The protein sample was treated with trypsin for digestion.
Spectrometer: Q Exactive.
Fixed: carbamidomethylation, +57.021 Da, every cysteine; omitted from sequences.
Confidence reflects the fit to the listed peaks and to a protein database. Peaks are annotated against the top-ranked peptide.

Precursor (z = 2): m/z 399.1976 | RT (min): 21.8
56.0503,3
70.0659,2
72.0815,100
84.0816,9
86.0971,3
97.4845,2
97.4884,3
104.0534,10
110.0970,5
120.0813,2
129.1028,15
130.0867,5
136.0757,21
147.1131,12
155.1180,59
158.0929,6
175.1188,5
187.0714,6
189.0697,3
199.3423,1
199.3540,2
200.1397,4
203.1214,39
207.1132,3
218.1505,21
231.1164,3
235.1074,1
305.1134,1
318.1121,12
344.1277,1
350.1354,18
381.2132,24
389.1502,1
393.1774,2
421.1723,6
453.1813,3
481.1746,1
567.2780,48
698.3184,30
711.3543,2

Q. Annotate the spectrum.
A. 147.1131 y1, 218.1505 y2, 381.2132 y3, 567.2780 y5, 698.3184 y6, 231.1164 b2, 129.1028 y1-H2O, 130.0867 y1-NH3, 200.1397 y2-H2O, 203.1214 a2, 187.0714 int. GE, 189.0697 int. MG, 207.1132 int. YA-CO, 235.1074 int. YA, 318.1121 int. MGE, 350.1354 int. GEY, 421.1723 int. GEYA, 481.1746 int. MGEY, 72.0815 V immonium, 84.0816 K-NH3 immonium, 104.0534 M immonium, 136.0757 Y immonium

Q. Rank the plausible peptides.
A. VMGEYAK - 99%

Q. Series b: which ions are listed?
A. b2.